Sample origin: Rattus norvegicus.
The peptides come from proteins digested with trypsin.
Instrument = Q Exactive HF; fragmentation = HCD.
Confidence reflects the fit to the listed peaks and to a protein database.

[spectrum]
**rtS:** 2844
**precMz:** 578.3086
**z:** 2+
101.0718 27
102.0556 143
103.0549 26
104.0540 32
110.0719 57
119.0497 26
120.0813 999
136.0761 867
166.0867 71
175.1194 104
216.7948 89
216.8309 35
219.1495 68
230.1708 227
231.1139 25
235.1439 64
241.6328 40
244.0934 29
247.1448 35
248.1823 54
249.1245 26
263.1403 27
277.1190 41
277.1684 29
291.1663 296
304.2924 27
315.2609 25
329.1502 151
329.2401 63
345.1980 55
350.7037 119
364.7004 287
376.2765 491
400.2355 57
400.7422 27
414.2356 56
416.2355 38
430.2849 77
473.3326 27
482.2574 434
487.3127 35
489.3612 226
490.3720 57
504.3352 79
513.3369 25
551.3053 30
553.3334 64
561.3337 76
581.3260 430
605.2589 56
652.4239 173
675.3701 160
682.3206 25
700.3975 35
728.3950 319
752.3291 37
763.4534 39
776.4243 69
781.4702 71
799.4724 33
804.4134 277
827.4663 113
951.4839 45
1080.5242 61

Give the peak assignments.
110.0719 -> imm. H, 120.0813 -> imm. F, 136.0761 -> imm. Y, 166.0867 -> y1, 219.1495 -> VF-CO internal, 230.1708 -> cleaved tag, 235.1439 -> VY-CO internal, 247.1448 -> VF internal, 263.1403 -> VY internal, 329.1502 -> y2, 345.1980 -> b1, 364.7004 -> b4 2+, 414.2356 -> b5 2+, 482.2574 -> b2, 553.3334 -> a3, 581.3260 -> b3, 700.3975 -> a4, 728.3950 -> b4, 799.4724 -> a5, 827.4663 -> b5

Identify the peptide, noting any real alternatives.
[+229.1629]-DHVFVYF - 98%

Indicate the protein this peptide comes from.
Legumain (Lgmn, Q9R0J8), residues 141 to 147.